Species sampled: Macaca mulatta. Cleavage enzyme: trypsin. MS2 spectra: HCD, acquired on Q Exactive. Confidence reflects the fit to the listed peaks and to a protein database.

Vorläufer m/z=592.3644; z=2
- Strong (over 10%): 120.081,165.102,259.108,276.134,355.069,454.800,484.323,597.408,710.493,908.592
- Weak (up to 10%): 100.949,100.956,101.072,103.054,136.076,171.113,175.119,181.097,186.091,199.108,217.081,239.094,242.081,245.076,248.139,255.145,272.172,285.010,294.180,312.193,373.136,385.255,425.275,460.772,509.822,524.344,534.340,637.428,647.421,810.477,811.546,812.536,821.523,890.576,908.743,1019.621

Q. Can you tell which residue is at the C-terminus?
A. R, that is, arginine.

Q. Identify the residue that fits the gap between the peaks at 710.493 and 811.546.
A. The peaks are 101.053 apart, matching threonine (T) with residue mass 101.048.

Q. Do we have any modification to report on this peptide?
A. No, none.

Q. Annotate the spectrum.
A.
908.592  y8+
120.081  imm. F
276.134  b2+
259.108  b2-NH3+
454.800  y8++
597.408  y5+
710.493  y6+
484.323  y4+
199.108  internal-PT
385.255  y3+
312.193  internal-PTL
171.113  internal-PT-CO
811.546  y7+
272.172  y2+
181.097  internal-PT-H2O
294.180  internal-PTL-H2O
175.119  y1+
425.275  internal-PTLL
1019.621  y9-NH3+
248.139  a2+
255.145  y2-NH3+
524.344  internal-PTLLV
890.576  y8-H2O+
101.072  imm. Q
509.822  y9-H2O++
637.428  internal-PTLLVL

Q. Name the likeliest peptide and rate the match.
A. FQPTLLVLPR (0.99)

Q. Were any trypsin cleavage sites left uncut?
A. Zero missed sites.